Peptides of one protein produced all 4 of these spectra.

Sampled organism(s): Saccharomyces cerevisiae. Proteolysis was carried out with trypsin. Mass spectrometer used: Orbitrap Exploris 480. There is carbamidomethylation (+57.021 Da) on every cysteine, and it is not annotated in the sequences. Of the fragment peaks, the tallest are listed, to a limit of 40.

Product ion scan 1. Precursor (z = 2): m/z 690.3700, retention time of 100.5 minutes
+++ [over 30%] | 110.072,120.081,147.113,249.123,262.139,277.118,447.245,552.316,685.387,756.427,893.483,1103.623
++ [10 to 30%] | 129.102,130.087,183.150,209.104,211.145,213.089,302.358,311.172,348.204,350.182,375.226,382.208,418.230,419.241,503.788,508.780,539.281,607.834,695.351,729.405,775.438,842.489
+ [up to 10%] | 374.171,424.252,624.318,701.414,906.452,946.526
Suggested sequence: FEPLHAPNVIDK
Assignment confidence: 99%
Alternative assignments: -
Labelled peaks:
| m/z | ion |
|---|---|
| 110.07 | imm H |
| 120.08 | imm F |
| 129.10 | y1-H2O |
| 130.09 | y1-NH3 |
| 147.11 | y1 |
| 183.15 | int PL-CO |
| 209.10 | int HA |
| 211.15 | int PL |
| 249.12 | a2 |
| 262.14 | y2 |
| 277.12 | b2 |
| 311.17 | int PNV |
| 348.20 | int PLH |
| 374.17 | b3 |
| 375.23 | y3 |
| 382.21 | int APNV |
| 419.24 | int PLHA |
| 447.25 | y8 2+ |
| 503.79 | y9 2+ |
| 539.28 | int PNVID |
| 552.32 | y10 2+ |
| 607.83 | y11-H2O 2+ |
| 624.32 | b5 |
| 685.39 | y6 |
| 695.35 | b6 |
| 756.43 | y7 |
| 893.48 | y8 |
| 906.45 | b8 |
| 1103.62 | y10 |

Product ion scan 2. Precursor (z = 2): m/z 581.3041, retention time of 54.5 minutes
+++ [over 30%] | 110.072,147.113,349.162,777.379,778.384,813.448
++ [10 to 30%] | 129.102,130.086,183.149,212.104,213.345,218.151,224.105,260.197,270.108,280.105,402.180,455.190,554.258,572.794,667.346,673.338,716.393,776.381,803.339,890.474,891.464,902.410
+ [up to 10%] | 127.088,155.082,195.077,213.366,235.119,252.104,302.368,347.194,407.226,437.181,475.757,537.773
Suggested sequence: PNHPGGQDVIK
Assignment confidence: 99%
Alternative assignments: -
Labelled peaks:
| m/z | ion |
|---|---|
| 110.07 | imm H |
| 127.09 | int PG-CO |
| 129.10 | y1-H2O |
| 130.09 | y1-NH3 |
| 147.11 | y1 |
| 155.08 | int PG |
| 195.08 | b2-NH3 |
| 212.10 | b2 |
| 235.12 | int HP |
| 260.20 | y2 |
| 349.16 | b3 |
| 407.23 | y8 2+ |
| 455.19 | int PGGQD |
| 475.76 | y9 2+ |
| 554.26 | int PGGQDV |
| 572.79 | prec-NH3 2+ |
| 716.39 | y7 |
| 803.34 | b8 |
| 813.45 | y8 |
| 902.41 | b9 |

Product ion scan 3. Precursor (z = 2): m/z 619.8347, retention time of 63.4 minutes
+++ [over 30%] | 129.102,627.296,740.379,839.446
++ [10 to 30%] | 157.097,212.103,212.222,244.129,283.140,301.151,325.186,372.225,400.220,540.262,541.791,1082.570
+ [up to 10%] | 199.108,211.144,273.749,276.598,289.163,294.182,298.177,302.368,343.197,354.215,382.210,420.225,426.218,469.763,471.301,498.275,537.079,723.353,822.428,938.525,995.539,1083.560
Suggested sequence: GVSGVVLSNHGGR
Assignment confidence: 99%
Alternative assignments: -
Labelled peaks:
| m/z | ion |
|---|---|
| 129.10 | a2 |
| 157.10 | b2 |
| 244.13 | b3 |
| 283.14 | b4-H2O |
| 289.16 | y3 |
| 301.15 | b4 |
| 343.20 | int VSGV |
| 372.23 | a5 |
| 382.21 | b5-H2O |
| 400.22 | b5 |
| 420.23 | y8 2+ |
| 426.22 | y4 |
| 469.76 | y9 2+ |
| 498.28 | y10 2+ |
| 540.26 | y5 |
| 541.79 | y11 2+ |
| 627.30 | y6 |
| 723.35 | y7-NH3 |
| 740.38 | y7 |
| 822.43 | y8-NH3 |
| 839.45 | y8 |
| 938.53 | y9 |
| 995.54 | y10 |
| 1082.57 | y11 |

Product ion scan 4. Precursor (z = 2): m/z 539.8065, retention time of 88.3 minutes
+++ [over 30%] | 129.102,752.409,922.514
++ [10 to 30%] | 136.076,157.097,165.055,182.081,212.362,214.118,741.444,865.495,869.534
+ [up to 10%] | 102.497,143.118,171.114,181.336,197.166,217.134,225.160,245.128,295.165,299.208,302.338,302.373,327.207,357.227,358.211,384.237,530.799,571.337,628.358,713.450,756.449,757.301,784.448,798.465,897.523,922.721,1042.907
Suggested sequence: GVGLGRPFLY
Assignment confidence: 99%
Alternative assignments: -
Labelled peaks:
| m/z | ion |
|---|---|
| 129.10 | a2 |
| 136.08 | imm Y |
| 143.12 | int GL-CO |
| 157.10 | b2 |
| 171.11 | int GL |
| 182.08 | y1 |
| 214.12 | b3 |
| 217.13 | int PF-CO |
| 245.13 | int PF |
| 295.17 | y2 |
| 299.21 | a4 |
| 327.21 | b4 |
| 358.21 | int PFL |
| 384.24 | int GLGR |
| 530.80 | prec-H2O 2+ |
| 752.41 | y6 |
| 756.45 | a8 |
| 784.45 | b8 |
| 865.50 | y7 |
| 869.53 | a9 |
| 897.52 | b9 |
| 922.51 | y8 |

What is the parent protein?
L-lactate dehydrogenase (cytochrome) (CYB2, P00175).

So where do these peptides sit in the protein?
PNHPGGQDVIK (121-131), FEPLHAPNVIDK (142-153), GVSGVVLSNHGGR (444-456), GVGLGRPFLY (508-517).

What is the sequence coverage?
Residues covered: 46; residues in the protein: 591; coverage: 8%.